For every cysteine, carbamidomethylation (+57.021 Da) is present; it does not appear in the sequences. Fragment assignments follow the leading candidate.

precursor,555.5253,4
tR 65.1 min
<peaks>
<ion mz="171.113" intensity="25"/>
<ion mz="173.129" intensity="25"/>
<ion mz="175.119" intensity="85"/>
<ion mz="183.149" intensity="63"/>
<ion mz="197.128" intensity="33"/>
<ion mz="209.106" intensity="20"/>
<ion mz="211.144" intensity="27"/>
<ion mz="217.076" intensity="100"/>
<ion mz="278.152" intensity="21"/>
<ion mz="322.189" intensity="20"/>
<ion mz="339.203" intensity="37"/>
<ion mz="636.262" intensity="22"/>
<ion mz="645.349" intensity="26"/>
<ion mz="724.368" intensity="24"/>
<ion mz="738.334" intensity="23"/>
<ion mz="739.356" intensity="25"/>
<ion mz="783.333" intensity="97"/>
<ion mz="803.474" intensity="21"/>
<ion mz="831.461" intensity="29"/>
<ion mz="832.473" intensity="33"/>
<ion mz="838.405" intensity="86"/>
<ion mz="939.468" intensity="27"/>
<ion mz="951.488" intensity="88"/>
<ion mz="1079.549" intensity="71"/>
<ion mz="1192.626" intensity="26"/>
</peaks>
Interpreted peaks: y1+ (175.119), internal PL-CO (183.149), internal PL (211.144), internal PLQ (339.203), b6+ (636.262), y10++ (645.349), y5+ (724.368), b13-H2O++ (739.356), b7+ (783.333), y6+ (838.405), y7+ (951.488), y8+ (1079.549), y9+ (1192.626)
Proposed peptide: KM[Oxidation]STGDFFPLQINYEEKR
Confidence: 99%
Alternative assignments: nothing close
Modified residues: oxidation on M2
Formula: C99H151N25O31S
Monoisotopic mass: 2218.0729 Da
Mass error: -0.3 ppm
Matched intensity: 64%
Source protein: Polyribonucleotide nucleotidyltransferase (pnp, Q8DWB2)
Organism: Streptococcus mutans

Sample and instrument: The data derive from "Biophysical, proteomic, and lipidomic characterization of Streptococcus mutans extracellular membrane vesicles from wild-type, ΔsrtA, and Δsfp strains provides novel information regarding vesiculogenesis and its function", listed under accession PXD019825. Organism: Streptococcus mutans serotype C. The sample: material: cytoplasmic membrane; medium: Terleckyj defined medium; genotype: srtA deletion. enzyme=trypsin. Measured on Q Exactive HF.